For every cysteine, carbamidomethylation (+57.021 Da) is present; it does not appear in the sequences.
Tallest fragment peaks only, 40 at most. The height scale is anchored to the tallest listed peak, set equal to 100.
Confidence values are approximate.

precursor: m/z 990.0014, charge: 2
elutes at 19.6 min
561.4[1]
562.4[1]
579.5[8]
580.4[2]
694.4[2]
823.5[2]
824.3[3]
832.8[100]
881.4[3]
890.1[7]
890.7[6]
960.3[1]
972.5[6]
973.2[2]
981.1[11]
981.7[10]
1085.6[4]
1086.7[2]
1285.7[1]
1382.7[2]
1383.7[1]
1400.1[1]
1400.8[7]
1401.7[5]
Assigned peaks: {"y4": 579.5, "y5 +D": 694.4, "y6 +E": 823.5, "y13 2+": 832.8, "y14 2+ +N(deam)": 890.1, "b11": 1285.7, "b12 +D": 1400.8, "y4-H2O": 561.4, "a9": 972.5, "parent-H2O 2+": 981.1, "y4 iso1": 580.4, "b12 iso1": 1401.7}
Top candidate: LSN(deam)HISSLFREDQIYR (confidence 35%)
Neutral mass: 1977.988 Da

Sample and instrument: The material is from Homo sapiens. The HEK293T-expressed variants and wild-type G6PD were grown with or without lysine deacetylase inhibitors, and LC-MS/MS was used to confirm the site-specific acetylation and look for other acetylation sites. The proteins were cleaved with trypsin. Note that the data were acquired on LTQ Orbitrap with CID fragmentation. Fragment tolerance: 0.5 m/z.